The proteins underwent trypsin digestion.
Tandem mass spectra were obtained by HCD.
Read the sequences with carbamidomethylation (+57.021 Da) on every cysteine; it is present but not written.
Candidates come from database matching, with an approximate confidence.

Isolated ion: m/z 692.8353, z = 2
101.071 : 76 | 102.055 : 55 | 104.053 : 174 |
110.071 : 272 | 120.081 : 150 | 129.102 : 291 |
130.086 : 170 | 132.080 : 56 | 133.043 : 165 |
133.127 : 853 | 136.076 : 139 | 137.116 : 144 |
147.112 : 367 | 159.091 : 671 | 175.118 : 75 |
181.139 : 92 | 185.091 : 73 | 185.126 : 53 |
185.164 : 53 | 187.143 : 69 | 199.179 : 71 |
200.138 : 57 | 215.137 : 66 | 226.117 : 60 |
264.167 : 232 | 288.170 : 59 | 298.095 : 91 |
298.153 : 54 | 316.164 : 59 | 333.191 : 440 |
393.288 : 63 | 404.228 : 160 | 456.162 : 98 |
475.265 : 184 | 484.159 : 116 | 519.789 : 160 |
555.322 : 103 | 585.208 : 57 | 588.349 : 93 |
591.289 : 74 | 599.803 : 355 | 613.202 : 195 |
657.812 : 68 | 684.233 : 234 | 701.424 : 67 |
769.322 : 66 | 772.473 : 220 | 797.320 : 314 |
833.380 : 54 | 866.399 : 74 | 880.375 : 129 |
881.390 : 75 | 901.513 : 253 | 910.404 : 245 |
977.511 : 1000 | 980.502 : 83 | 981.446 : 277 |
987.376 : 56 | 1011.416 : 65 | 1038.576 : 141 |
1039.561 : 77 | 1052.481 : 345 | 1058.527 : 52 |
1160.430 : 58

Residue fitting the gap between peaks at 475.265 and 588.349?
Between the peaks lies a gap of 113.084, matching leucine or isoleucine (L/I), for which the residue mass is 113.084.

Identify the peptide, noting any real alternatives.
ADCHEALLAAWK
Confidence: near certain

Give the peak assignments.
immonium E 102.055 | immonium H 110.071 | y1-18 129.102 | y1-17 130.086 | immonium C(cam) 133.043 | y1 147.112 | immonium W 159.091 | internal AL 185.126 | internal CH 298.095 | y2-17 316.164 | y2 333.191 | y3 404.228 | a4 456.162 | y4 475.265 | b4 484.159 | y9^2+ 519.789 | a5 585.208 | y5 588.349 | y10-17^2+ 591.289 | y10^2+ 599.803 | b5 613.202 | b6 684.233 | y7 772.473 | b7 797.320 | y8 901.513 | b8 910.404 | b9 981.446 | y9 1038.576 | b10 1052.481

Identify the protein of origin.
Probable ATP-dependent RNA helicase DHX37 (DHX37, Q8IY37), residues 1114 to 1125.

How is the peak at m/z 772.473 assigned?
m/z 772.473 represents y7, namely the last 7 residues (ALLAAWK), charge 1+.

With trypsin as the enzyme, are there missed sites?
There are none.